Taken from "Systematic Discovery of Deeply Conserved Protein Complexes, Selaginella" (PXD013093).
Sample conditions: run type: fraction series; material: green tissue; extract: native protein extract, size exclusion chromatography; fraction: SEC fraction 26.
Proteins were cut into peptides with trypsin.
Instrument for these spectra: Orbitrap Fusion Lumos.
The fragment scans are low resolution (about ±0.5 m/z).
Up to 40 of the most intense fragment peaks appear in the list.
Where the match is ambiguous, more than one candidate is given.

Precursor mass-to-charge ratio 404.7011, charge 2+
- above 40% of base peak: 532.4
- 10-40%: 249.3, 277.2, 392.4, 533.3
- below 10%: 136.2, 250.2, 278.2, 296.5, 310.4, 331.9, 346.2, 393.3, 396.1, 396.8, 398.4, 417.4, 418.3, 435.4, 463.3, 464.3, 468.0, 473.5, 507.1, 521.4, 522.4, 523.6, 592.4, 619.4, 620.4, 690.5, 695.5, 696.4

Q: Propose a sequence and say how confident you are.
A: LYDAGNR
Reliability: 0.98

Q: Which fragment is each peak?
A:
346.2 y3 +GNR
417.4 y4 +A
532.4 y5 +D
695.5 y6 +Y
277.2 b2 +LY
392.4 b3 +D
463.3 b4 +A
249.3 a2
136.2 imm Y
393.3 b3 iso1
418.3 y4 iso1
464.3 b4 iso1
533.3 y5 iso1
696.4 y6 iso1

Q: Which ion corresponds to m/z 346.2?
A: m/z 346.2 is identified as y3, representing the last 3 residues (GNR), charge 1+.